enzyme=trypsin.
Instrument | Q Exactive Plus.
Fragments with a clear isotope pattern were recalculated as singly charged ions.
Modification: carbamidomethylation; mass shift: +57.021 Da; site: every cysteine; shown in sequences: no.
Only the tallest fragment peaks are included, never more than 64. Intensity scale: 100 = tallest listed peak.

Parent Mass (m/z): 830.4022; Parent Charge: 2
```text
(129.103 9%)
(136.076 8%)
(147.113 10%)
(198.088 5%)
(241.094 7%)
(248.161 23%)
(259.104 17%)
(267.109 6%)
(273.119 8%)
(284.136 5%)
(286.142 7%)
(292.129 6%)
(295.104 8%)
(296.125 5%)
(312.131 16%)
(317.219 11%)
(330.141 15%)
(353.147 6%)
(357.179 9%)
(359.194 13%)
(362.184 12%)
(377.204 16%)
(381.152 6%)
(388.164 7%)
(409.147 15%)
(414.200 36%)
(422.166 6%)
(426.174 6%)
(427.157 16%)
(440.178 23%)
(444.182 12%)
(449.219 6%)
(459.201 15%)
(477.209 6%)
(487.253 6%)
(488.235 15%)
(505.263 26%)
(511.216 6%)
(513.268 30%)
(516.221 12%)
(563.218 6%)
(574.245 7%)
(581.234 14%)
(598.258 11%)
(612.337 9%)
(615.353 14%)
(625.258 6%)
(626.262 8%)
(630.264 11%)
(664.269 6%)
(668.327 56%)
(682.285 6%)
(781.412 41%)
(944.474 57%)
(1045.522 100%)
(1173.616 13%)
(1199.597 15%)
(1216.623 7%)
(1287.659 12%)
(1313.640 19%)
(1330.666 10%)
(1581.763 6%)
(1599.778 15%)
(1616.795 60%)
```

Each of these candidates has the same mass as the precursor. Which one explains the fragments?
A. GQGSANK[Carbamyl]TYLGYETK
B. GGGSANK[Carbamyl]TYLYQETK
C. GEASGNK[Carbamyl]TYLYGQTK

Option: B; peptide: GGGSANK[Carbamyl]TYLYQETK. Matching the b and y ions to the spectrum gives 5 for A, 13 for B and 3 for C.

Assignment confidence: 0.90
Peaks accounted for: 147.11 (y1+), 248.16 (y2+), 377.20 (y3+), 505.26 (y4+), 668.33 (y5+), 781.41 (y6+), 944.47 (y7+), 1045.52 (y8+), 1216.62 (y9+), 1330.67 (y10+), 259.10 (b4+), 330.14 (b5+), 444.18 (b6+), 129.10 (y1-H2O+), 359.19 (y3-H2O+), 487.25 (y4-H2O+), 488.24 (y4-NH3+), 1199.60 (y9-NH3+), 1313.64 (y10-NH3+), 241.09 (b4-H2O+), 312.13 (b5-H2O+), 426.17 (b6-H2O+), 427.16 (b6-NH3+), 598.26 (b7-NH3+), 273.12 (internal SAN), 292.13 (internal YQ), 136.08 (imm. Y)